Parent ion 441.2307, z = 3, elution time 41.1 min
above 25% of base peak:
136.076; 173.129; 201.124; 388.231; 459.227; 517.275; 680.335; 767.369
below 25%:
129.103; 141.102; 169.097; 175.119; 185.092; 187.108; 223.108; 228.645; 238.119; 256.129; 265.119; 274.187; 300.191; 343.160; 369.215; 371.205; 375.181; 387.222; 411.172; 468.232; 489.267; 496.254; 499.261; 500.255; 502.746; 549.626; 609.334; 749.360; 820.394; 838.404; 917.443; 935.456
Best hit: SLVSPASYENVR (99%)
Calculated mass: 1320.6674 Da
Precursor error: +2.2 ppm
Cleavages seen: 10 of 11
Protein match: Ras-related C3 botulinum toxin substrate 2 (RAC2, P15153)
Protein positions: 83-94
Species: Homo sapiens
Precursor neutral mass: 1320.670 Da
Annotated peaks: imm Y (136.076), int PA-28 (141.102), int PA (169.097), a2 (173.129), y1 (175.119), int SP (185.092), int VS (187.108), b2 (201.124), int SPA-18 (238.119), int SPA (256.129), y2 (274.187), b3 (300.191), int ENV (343.160), b4-18 (369.215), y3-17 (371.205), y6-18(2+) (375.181), b4 (387.222), y3 (388.231), y8-18(2+) (459.227), y8(2+) (468.232), y4-18 (499.261), y9-18(2+) (502.746), y4 (517.275), y5 (680.335), y6-18 (749.360), y6 (767.369), y7-18 (820.394), y7 (838.404), y8-18 (917.443), y8 (935.456)

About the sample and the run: Sample source (organism): Homo sapiens. The method of fragmentation was HCD.